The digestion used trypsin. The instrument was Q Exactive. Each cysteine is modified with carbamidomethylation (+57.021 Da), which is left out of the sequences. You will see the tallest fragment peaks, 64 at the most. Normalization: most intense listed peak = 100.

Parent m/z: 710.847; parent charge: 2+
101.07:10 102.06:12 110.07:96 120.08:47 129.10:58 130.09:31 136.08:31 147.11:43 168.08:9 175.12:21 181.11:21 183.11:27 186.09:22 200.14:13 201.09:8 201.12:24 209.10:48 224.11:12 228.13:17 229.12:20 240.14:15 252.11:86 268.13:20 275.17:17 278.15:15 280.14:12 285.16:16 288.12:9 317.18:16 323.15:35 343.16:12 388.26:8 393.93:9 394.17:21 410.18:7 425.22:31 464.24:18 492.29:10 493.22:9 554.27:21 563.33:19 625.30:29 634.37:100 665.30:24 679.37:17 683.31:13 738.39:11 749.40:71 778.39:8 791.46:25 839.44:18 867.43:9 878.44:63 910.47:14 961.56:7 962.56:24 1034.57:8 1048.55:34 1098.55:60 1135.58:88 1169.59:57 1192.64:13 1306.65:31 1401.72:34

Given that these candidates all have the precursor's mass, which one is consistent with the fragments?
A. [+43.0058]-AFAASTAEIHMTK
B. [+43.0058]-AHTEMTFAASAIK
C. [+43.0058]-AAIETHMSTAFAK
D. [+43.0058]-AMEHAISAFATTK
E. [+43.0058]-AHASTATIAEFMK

E. In terms of matched b and y ions, the counts are 2 for A, 4 for B, 4 for C, 2 for D and 16 for E.

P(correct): 90%
Marked peaks: y1 147.11, y2 278.15, y3 425.22, y4 554.27, y5 625.30, y6 738.39, y7 839.44, y8 910.47, y10 1098.55, y11 1169.59, y12 1306.65, b2 252.11, b3 323.15, b4 410.18, b7 683.31, b9 867.43, y1-H2O 129.10, y1-NH3 130.09, b5-H2O 493.22, b7-H2O 665.30, b8-H2O 778.39, a2 224.11, internal-HA-CO 181.11, internal-AE 201.09, internal-HA 209.10, E immonium 102.06, H immonium 110.07, F immonium 120.08